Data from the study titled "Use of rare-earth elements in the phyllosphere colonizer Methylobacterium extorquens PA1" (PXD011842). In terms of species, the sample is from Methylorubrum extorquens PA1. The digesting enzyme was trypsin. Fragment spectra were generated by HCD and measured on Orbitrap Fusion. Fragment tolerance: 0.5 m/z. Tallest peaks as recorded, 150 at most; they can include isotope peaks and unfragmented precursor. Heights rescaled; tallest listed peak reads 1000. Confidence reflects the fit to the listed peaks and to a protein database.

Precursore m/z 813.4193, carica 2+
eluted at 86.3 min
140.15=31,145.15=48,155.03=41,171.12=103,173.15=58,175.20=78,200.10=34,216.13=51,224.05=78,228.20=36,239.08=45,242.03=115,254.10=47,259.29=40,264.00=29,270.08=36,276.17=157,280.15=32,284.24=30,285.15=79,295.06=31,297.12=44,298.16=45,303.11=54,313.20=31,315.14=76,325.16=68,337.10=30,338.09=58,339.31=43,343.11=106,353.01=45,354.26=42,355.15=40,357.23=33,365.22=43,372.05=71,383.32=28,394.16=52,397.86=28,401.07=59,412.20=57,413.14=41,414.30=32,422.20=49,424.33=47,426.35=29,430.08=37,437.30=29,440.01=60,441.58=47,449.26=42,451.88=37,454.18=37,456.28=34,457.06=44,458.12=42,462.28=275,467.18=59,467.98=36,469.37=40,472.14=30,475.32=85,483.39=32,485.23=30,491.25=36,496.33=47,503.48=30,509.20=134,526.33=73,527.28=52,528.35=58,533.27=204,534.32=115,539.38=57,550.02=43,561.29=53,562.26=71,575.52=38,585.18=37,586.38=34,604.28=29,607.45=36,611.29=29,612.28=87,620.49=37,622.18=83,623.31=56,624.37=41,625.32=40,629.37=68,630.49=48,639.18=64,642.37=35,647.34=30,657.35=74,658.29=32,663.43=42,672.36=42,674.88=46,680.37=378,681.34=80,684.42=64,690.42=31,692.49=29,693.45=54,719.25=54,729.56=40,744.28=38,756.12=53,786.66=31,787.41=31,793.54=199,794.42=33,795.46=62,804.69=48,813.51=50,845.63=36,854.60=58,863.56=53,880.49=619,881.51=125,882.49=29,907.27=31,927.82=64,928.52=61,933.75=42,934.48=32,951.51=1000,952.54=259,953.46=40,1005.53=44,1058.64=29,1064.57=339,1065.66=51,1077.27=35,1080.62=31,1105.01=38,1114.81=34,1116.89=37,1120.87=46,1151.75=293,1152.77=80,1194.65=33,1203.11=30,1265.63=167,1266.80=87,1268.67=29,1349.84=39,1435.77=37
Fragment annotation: {"175.20": "y1", "276.17": "y2", "462.28": "y3", "533.27": "y4", "680.37": "y5", "793.54": "y6", "880.49": "y7", "951.51": "y8", "1064.57": "y9", "1151.75": "y10", "1265.63": "y11", "173.15": "b2", "475.32": "b5", "562.26": "b6", "934.48": "y8-NH3", "1435.77": "y13-H2O", "155.03": "b2-H2O", "242.03": "b3-H2O", "343.11": "b4-H2O", "657.35": "b7-H2O", "928.52": "b10-H2O", "145.15": "a2", "681.34": "y5 13C", "794.42": "y6 13C", "881.51": "y7 13C", "952.54": "y8 13C", "1065.66": "y9 13C", "1152.77": "y10 13C", "1266.80": "y11 13C"}
Top candidate: ATSTNSIASIFAWTR
Assignment confidence: very high, 99%
Monoisotopic mass: 1624.8209 Da
Precursor mass error: +1.9 ppm
Backbone bonds with an ion: 12 of 14
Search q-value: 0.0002
Protein: Isocitrate dehydrogenase [NADP] (icd, A0A1S1P833)
Taxon: Methylorubrum extorquens
Measured neutral mass: 1624.824 Da